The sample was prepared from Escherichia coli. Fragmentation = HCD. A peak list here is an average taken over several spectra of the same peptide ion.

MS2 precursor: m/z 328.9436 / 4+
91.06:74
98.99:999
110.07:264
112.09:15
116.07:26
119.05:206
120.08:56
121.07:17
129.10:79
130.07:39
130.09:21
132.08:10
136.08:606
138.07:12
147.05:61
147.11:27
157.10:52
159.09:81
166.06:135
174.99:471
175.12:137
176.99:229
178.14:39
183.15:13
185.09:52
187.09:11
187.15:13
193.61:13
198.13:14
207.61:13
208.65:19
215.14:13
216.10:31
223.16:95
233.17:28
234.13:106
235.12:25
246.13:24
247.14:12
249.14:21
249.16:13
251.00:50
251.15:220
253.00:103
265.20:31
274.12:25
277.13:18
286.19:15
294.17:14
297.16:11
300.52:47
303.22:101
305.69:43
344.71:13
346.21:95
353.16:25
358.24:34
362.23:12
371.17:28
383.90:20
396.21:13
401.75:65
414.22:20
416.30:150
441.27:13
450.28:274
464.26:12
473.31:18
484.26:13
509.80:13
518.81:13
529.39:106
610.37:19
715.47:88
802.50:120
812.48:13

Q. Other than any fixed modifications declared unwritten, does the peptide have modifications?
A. No, nothing to report.

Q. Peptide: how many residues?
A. 10 residues long.

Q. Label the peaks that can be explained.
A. y1 at 175.12, y2 at 303.22, y3 at 416.30, y3(2+) at 208.65, y4 at 529.39, y4(2+) at 265.20, y5 at 715.47, y5(2+) at 358.24, y6 at 802.50, y6(2+) at 401.75, y7(2+) at 450.28, y7(3+) at 300.52, y8(2+) at 518.81, y8(3+) at 346.21, y9(3+) at 383.90, b3 at 414.22, b3(2+) at 207.61, y2-NH3 at 286.19, y7-H2O(2+) at 441.27, y8-H2O(2+) at 509.80, b3-H2O at 396.21, a2 at 249.16, int. PSW-H2O at 353.16, int. PSW at 371.17, int. PSWL at 484.26, H immonium at 110.07, R-NH3 immonium at 112.09, Y immonium at 136.08, W immonium at 159.09

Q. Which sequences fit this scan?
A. YLHPSWLLKR
Posterior probability: 99%
Also possible: n/a

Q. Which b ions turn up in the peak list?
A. b3.

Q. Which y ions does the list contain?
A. y1, y2, y3, y4, y5, y6, y7, y8 and y9.

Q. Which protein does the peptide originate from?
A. Ribosomal RNA small subunit methyltransferase B (rsmB, P36929), residues 143 to 152.

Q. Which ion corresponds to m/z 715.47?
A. The ion at m/z 715.47 is y5, corresponding to the last 5 residues (WLLKR), charge 1+.